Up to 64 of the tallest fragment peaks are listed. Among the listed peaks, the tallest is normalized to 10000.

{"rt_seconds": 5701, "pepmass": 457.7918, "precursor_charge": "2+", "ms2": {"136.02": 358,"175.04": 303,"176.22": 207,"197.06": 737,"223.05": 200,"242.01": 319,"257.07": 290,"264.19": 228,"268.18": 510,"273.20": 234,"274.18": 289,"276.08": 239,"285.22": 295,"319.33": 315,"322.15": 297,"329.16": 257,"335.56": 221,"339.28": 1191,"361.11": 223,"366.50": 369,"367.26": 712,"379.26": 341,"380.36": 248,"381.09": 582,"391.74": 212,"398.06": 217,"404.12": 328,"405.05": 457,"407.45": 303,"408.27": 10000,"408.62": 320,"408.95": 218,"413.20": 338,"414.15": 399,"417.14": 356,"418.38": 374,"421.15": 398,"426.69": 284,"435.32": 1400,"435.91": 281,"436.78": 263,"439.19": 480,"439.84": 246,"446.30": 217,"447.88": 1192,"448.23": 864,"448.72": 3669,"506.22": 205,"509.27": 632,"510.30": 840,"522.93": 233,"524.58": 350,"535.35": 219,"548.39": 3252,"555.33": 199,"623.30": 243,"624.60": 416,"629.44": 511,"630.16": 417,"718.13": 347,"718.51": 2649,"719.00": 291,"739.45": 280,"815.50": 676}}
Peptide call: VPGILLFR - 0.99
Modifications: none | Elemental formula: C45H75N11O9 | Monoisotopic mass: 913.5749 Da | Bond coverage: 6 of 7 | Residues the ladder does not order: G3-I4
Assignments: [(175.04, "y1"), (197.06, "b2"), (322.15, "y2"), (339.28, "a4"), (367.26, "b4"), (408.27, "y7++"), (435.32, "y3"), (448.72, "precursor-H2O++"), (548.39, "y4"), (718.51, "y6"), (815.50, "y7")]

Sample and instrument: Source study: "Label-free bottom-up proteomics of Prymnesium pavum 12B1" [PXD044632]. The sample material stems from Prymnesium parvum. Conditions of this sample: strain: 12B1; material: lyophilized cell pellet; extract: tryptic peptides (urea/SDS lysate). Peptides were generated by digestion with trypsin. Precursors were fragmented using CID; instrument: Orbitrap Fusion. Expect fragment mass errors of up to 0.5 m/z.